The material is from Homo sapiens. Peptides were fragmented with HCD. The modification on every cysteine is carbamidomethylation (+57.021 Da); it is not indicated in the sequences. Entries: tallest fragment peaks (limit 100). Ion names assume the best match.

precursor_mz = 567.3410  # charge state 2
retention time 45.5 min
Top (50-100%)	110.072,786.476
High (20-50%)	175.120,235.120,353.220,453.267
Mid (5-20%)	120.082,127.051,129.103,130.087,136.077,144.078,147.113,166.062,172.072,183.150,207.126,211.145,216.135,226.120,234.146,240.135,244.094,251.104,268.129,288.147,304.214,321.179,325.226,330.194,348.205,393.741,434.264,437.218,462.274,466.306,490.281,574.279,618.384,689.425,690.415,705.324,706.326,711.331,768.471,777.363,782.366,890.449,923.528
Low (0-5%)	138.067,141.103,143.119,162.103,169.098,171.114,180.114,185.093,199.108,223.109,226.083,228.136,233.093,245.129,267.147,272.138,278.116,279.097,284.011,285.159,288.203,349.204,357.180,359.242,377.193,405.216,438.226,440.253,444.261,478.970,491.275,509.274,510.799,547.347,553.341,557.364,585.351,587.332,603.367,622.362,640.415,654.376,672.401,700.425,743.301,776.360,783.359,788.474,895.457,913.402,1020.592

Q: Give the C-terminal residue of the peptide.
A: K (lysine).

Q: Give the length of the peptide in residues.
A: Length: 11 residues.

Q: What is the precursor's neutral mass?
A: A neutral mass of 1132.667 Da follows from (m/z − 1.00728) × 2.

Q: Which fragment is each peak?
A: 147.11 [y_1 +K], 234.15 [y_2 +S], 321.18 [y_3 +S], 434.26 [y_4 +I], 547.35 [y_5 +L], 618.38 [y_6 +A], 689.43 [y_7 +A], 786.48 [y_8 +P], 393.74 [y_8^2], 923.53 [y_9 +H], 462.27 [y_9^2], 1020.59 [y_10 +P], 510.80 [y_10^2], 211.15 [b_2 +LP], 348.21 [b_3 +H], 587.33 [b_6 +PAA], 700.43 [b_7 +L], 129.10 [y_1-18], 130.09 [y_1-17], 216.14 [y_2-18], 672.40 [y_7-17], 768.47 [y_8-18], 453.27 [y_9-18^2], 330.19 [b_3-18], 183.15 [a_2], 141.10 [int(PA-28)], 169.10 [int(PA)], 207.13 [int(PH-28)], 235.12 [int(PH)], 240.14 [int(PAA)], 353.22 [int(PAAL)], 377.19 [int(HPAA)], 466.31 [int(PAALI)], 553.34 [int(PAALIS)], 110.07 [H immonium]

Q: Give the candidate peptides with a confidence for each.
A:
1) LPHPAALISSK: almost certain, 99%

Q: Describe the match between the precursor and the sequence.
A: +6.2 ppm, based on a calculated m/z of 567.3375.